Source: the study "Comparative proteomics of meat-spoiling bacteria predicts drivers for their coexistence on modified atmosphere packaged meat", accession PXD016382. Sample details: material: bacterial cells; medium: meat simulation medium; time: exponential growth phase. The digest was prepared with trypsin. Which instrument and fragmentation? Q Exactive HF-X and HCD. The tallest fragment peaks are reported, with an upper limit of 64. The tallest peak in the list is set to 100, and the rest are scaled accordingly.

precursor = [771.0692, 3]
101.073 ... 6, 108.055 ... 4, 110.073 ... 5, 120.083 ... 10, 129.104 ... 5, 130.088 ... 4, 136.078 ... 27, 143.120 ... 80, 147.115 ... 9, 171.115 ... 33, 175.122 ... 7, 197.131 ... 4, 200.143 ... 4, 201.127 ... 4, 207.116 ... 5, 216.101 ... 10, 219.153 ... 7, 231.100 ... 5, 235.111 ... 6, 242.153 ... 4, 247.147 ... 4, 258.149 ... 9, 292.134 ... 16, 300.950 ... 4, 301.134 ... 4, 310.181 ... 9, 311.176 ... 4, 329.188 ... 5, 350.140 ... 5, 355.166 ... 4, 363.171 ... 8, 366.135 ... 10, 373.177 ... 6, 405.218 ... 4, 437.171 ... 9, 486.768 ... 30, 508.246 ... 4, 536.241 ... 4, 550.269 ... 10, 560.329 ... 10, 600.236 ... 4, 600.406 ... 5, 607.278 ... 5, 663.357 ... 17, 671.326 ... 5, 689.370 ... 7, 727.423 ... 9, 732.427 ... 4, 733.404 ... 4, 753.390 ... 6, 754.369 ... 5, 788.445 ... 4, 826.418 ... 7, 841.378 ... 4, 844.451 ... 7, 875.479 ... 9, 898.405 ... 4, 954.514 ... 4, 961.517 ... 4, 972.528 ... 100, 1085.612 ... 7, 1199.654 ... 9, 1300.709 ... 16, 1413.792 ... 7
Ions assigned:
y1 147.115
y2 310.181
y4 560.329
y5 689.370
y6 788.445
y7 875.479
y8 972.528
y8(2+) 486.768
y9 1085.612
y10 1199.654
y11 1300.709
y12 1413.792
b2 171.115
b3 258.149
b4 373.177
b5 536.241
b6 607.278
b8 898.405
y1-18 129.104
y1-17 130.088
y8-18 954.514
y14-17(2+) 844.451
b4-18 355.166
a2 143.120
a5 508.246
int LS 201.127
int YA-28 207.116
int TN 216.101
int YA 235.111
int QI 242.153
int YQ 292.134
int ITN-18 311.176
int ITN 329.188
int DYA 350.140
int AYQ 363.171
int SDY 366.135
int YQI 405.218
int SDYA 437.171
int PSVEH 550.269
int PSVEHI 663.357
Imm-Q 101.073
Imm-H 110.073
Imm-Y 136.078
Best match: GLSDYAYQITNIPSVEHIYK
Match confidence: near certain, 99%
Other possibilities: none found
Modified residues: none; Chemical formula: C106H159N25O33; Error: +14.1 ppm; Matched intensity: 83%; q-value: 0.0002; Neutral mass: 2310.186 Da; Residues the ladder does not order: G1-L2, Y7-Q8, H17-I18